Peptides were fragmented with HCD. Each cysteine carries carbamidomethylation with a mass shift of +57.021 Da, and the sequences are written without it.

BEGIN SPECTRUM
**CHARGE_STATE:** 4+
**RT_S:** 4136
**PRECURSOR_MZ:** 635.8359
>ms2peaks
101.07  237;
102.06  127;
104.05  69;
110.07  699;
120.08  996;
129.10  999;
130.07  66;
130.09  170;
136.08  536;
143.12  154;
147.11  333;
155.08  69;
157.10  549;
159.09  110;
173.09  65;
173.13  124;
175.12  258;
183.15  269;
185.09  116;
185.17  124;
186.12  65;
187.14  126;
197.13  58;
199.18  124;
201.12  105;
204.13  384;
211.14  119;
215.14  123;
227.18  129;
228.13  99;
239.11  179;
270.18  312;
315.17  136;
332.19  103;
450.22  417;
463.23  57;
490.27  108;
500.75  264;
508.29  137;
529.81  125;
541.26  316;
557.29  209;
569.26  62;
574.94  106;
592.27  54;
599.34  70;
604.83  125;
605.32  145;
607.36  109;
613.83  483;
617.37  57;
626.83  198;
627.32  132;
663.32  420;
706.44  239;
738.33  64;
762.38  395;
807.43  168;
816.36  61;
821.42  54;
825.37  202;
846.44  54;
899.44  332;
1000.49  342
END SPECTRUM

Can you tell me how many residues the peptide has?
Residue count: 22.

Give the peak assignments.
Imm-Q	101.07
Imm-E	102.06
Imm-M	104.05
Imm-H	110.07
y1-H2O	129.10
y1-NH3	130.09
y1	147.11
y2-H2O	186.12
y2	204.13
y3-NH3	315.17
y3	332.19
y8^2	450.22
y4	463.23
y9^2	500.75
y10^2	557.29
y5	592.27
y11-H2O^2	604.83
y11-NH3^2	605.32
y11^2	613.83
y6	663.32
y7	762.38
y8	899.44
y9	1000.49

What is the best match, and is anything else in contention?
1) MQAQLRELESKILTHVAEMQGK [very high]

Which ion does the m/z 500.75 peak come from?
m/z 500.75 represents y9^2, namely the last 9 residues (THVAEMQGK), charge 2+.

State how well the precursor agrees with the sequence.
Compared with the calculated m/z (635.8385), the error amounts to -4.2 ppm.

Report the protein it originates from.
SUN domain-containing protein 2 (SUN2, Q9UH99), residues 481 to 502.

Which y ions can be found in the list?
y1, y2, y3, y4, y5, y6, y7, y8, y9, y10 and y11.